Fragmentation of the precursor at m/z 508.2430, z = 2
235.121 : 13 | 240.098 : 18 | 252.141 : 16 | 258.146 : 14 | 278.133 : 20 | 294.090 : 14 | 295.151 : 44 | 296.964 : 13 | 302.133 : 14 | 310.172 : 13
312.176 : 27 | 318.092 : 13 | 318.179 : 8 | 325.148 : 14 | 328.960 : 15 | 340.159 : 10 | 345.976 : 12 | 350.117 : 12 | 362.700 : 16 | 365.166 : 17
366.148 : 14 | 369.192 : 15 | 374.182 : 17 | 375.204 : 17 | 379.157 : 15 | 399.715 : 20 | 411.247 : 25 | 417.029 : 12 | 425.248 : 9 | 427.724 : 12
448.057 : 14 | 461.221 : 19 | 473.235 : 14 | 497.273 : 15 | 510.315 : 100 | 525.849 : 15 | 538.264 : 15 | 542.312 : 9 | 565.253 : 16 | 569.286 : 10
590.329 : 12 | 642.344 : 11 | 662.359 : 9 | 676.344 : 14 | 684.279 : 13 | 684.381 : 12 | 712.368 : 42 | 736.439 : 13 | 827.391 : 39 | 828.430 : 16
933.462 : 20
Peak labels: 295.151 -> y2-NH3+; 302.133 -> internal SDV; 312.176 -> y2+; 318.092 -> internal DSD; 411.247 -> y3+; 510.315 -> y4+; 712.368 -> y6+; 827.391 -> y7+
First choice: STDSDVVHR - 0.99
Elemental formula: C40H66N14O17; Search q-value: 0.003; Specificity: one end was not made by the enzyme; Order taken from the database: S1-T2, S4-D5, H8-R9

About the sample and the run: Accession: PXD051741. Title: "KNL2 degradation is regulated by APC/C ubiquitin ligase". Sample organism: Arabidopsis thaliana. Sample conditions: extract: IgG bead affinity purification, in-gel tryptic digest. Protease for the digest: trypsin. MS used: maXis.